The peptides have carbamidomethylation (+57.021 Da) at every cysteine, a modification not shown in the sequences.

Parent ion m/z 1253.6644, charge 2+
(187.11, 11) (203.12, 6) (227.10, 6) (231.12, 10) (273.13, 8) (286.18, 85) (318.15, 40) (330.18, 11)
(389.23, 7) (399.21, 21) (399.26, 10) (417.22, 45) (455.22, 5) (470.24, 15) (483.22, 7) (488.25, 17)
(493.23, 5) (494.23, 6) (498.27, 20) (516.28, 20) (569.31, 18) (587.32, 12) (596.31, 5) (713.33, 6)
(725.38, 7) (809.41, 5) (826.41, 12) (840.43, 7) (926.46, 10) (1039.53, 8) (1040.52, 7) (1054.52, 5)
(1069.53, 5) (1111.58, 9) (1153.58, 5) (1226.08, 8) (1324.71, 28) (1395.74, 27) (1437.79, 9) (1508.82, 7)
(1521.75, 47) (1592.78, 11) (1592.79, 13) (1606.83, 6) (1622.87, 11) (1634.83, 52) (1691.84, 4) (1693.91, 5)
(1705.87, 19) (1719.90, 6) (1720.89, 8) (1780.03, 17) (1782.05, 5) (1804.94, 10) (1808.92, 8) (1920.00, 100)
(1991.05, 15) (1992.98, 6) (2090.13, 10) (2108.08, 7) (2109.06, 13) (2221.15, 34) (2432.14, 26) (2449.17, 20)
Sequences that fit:
* LATLMGVMQAIVSFVQDDKNAVR 60%
Ions assigned: 286.18 is b3, 399.26 is b4, 417.22 is internal ATLM, 569.31 is b6-H2O, 587.32 is b6, 1804.94 is b17, 2108.08 is y19, 2221.15 is y20

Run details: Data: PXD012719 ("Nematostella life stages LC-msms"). Sampled organism(s): Nematostella vectensis. Proteolysis was carried out with trypsin. Which instrument? Q Exactive. Note that fragments of known charge are reported as if singly charged.